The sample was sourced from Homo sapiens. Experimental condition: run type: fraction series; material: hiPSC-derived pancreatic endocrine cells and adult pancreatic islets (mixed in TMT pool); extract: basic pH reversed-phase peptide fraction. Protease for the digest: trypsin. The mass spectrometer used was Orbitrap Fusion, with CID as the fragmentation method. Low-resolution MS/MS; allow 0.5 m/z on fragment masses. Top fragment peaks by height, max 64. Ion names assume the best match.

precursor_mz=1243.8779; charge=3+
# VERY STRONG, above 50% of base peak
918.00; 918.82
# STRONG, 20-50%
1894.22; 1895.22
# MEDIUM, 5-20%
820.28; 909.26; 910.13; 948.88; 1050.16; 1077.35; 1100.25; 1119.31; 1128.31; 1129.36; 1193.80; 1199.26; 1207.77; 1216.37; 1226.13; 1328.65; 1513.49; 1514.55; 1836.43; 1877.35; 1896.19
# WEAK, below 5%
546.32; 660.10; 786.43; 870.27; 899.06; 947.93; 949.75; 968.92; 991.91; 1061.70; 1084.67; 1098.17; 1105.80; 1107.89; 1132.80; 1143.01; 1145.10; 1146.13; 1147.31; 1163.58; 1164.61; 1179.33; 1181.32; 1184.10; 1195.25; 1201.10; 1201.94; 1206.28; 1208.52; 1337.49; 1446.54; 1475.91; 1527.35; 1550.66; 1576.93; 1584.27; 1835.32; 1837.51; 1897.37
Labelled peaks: 918.82 [y17++], 910.13 [y17-NH3++], 1199.26 [b10+], 1119.31 [y21-NH3++ or y21-H2O++], 820.28 [y7+], 1077.35 [y20++], 1328.65 [b11+], 1050.16 [y9+], 1513.49 [y13+], 660.10 [y6+], 1179.33 [y10+], 1446.54 [b26-H2O++], 947.93 [b16++], 968.92 [y18++], 786.43 [b5+]
Candidates, best first:
- [+229.1629]-LQSLDLSAAAEM[+15.9949]TC[+57.0215]GTPPGASC[+57.0215]SETEC[+57.0215]GGPNC[+57.0215]R: 0.99
Mods: a TMT 6/10/11-plex tag on the N-terminus, oxidation on M12, carbamidomethylation on C14, carbamidomethylation on C22, carbamidomethylation on C27 and carbamidomethylation on C32 | Intensity explained: 34% | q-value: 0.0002 | Protein match: Laminin subunit beta-1 (LAMB1, P07942) | Protein positions: 1385-1417 | Organism: Homo sapiens